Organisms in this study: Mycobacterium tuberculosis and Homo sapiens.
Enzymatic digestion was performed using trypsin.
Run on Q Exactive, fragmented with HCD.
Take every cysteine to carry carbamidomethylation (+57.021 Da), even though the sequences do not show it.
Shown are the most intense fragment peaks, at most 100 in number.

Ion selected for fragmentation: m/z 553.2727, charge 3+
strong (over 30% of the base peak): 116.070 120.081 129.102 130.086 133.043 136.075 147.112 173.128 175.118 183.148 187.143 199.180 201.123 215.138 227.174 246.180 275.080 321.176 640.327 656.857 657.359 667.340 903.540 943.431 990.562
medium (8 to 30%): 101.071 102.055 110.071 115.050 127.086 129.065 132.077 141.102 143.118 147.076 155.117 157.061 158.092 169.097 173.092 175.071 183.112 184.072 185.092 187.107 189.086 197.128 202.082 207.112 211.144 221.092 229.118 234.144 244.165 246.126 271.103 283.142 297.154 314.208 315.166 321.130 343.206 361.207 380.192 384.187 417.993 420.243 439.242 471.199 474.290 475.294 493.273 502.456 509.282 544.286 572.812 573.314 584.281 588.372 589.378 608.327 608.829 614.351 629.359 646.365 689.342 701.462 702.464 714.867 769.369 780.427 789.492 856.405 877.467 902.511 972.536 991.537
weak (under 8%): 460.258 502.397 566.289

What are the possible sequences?
* GGCITLISSEGYVSSK (99%)

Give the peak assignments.
Imm-Y at 136.075, y1-H2O at 129.102, y1 at 147.112, y3 at 321.176, y6 at 640.327, Imm-C(cam) at 133.043, b3 at 275.080, y9 at 943.431, y1-NH3 at 130.086, y4 at 420.243, y2 at 234.144, Imm-E at 102.055, y8 at 856.405, y7 at 769.369, b6-H2O at 584.281, b5-H2O at 471.199, b2 at 115.050, internal LIS at 314.208

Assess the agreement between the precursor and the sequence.
Computed m/z 553.2749, giving -4.0 ppm error.